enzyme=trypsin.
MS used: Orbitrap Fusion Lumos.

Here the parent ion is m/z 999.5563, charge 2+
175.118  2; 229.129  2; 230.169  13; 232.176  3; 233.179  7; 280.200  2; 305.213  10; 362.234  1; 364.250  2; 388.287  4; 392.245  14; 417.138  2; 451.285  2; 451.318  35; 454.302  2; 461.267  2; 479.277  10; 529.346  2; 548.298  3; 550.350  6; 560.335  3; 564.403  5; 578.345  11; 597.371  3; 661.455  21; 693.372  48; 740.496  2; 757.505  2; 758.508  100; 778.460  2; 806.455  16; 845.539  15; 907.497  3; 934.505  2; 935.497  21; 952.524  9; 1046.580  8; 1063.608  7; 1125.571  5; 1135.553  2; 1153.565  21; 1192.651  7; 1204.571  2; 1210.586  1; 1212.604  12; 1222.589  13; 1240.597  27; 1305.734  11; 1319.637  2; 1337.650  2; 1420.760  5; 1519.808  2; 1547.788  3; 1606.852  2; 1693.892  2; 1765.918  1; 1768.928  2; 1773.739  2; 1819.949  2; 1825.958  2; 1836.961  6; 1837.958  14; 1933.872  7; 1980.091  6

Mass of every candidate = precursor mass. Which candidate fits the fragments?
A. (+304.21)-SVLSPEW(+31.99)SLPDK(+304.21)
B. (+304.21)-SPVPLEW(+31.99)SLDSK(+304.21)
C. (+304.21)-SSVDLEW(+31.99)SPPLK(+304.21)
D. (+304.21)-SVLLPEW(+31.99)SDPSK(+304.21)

C = (+304.21)-SSVDLEW(+31.99)SPPLK(+304.21). Looking at matched b and y ions, we get 4 for A, 4 for B, 20 for C and 4 for D.

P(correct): 90%
Fragment ions: 758.508: y4 | 693.372: b4 | 451.318: y1 | 1240.597: b8 | 935.497: b6 | 1153.565: b7 | 661.455: y3 | 806.455: b5 | 845.539: y5 | 392.245: b1 | 1222.589: b8-H2O | 1212.604: a8 | 578.345: b3 | 1305.734: y8 | 305.213: whole tag | 479.277: b2 | 1046.580: y6-NH3 | 1063.608: y6 | 1192.651: y7 | 550.350: a3 | 564.403: y2 | 1420.760: y9 | 1125.571: a7 | 1547.788: b11 | 907.497: a6 | 560.335: b3-H2O | 778.460: a5 | 740.496: y4-H2O | 461.267: b2-H2O | 1606.852: y11 | 1337.650: b9 | 364.250: a1 | 451.285: a2 | 1319.637: b9-H2O | 1135.553: b7-H2O